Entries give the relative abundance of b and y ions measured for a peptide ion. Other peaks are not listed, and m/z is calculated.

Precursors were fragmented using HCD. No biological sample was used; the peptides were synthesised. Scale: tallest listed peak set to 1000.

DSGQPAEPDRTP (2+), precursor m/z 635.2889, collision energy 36
  116.071; 50 = y1
  203.066; 340 = b2
  217.118; 10 = y2
  260.088; 30 = b3
  373.219; 160 = y3
  388.146; 80 = b4
  441.719; 140 = y8²⁺
  488.246; 40 = y4
  556.236; 10 = b6
  585.299; 610 = y5
  714.342; 130 = y6
  785.379; 190 = y7
  882.432; 1000 = y8

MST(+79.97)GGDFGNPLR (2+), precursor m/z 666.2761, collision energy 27
  175.119; 440 = y1
  219.080; 440 = b2
  385.256; 830 = y3
  400.094; 260 = b3
  499.299; 250 = y4
  556.320; 920 = y5
  600.756; 240 = y11²⁺
  629.164; 270 = b6
  703.389; 870 = y6
  818.416; 480 = y7
  932.458; 1000 = y9
  1113.472; 160 = y10

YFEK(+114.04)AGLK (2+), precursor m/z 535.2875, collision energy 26
  147.113; 110 = y1
  260.197; 40 = y2
  311.139; 290 = b2
  317.218; 80 = y3
  388.255; 130 = y4
  440.182; 30 = b3
  453.756; 140 = y7²⁺
  630.393; 220 = y5
  682.320; 20 = b4
  753.357; 20 = b5
  759.436; 1000 = y6
  906.504; 350 = y7
  923.462; 70 = b7

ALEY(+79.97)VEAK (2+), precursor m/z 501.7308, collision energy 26
  147.113; 90 = y1
  185.128; 330 = b2
  218.150; 100 = y2
  314.171; 30 = b3
  347.193; 40 = y3
  409.670; 50 = y6²⁺
  446.261; 60 = y4
  466.212; 280 = y7²⁺
  557.201; 20 = b4
  656.269; 10 = b5
  689.291; 270 = y5
  785.312; 10 = b6
  818.333; 1000 = y6
  856.349; 10 = b7
  931.417; 50 = y7